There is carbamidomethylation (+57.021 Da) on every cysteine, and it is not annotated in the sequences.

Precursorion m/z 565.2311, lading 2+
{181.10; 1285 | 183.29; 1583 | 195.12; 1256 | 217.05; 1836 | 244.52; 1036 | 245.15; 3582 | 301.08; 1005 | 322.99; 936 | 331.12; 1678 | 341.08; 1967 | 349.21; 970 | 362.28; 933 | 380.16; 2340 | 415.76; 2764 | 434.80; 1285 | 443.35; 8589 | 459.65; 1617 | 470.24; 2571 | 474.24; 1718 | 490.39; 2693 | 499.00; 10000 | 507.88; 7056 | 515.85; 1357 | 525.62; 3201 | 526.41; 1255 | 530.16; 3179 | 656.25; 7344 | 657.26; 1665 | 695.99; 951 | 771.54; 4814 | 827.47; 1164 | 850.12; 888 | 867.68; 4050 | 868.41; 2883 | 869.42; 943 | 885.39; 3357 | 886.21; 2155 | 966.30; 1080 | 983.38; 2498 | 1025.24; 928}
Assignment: DENDWEGHK
Conf.: confident
PTMs: none | Precursor mass error: +0.4 ppm | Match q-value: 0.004 | Protein match: Enolase (eno, P37869) | Location: 291-299 | Taxon: Bacillus subtilis | Neutral mass: 1128.448 Da | Peptide ends: one end was not made by the enzyme | Order not fixed by the main ion series: E6-H8
Peak annotations: y7++ 443.35, y5 656.25, y8++ 507.88, y6 771.54, b2 245.15, y7 885.39, y7-NH3 868.41, y4 470.24, b8 983.38, y7 13C 886.21, y3 or b3-H2O 341.08, a2 217.05, b4 474.24, a3 331.12, y5 13C 657.26, b8-NH3 966.30, y7-NH3 13C 869.42

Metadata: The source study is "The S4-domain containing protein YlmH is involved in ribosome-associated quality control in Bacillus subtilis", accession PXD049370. The sample is from Bacillus subtilis subsp. subtilis str. 168. Conditions of this sample: strain: 168; material: cells; medium: LB; extract: anti-FLAG affinity pull-down, in-gel tryptic digest. Digestion of the proteins employed trypsin. Instrument: Q Exactive Plus. The fragment scans are low resolution (about ±0.5 m/z).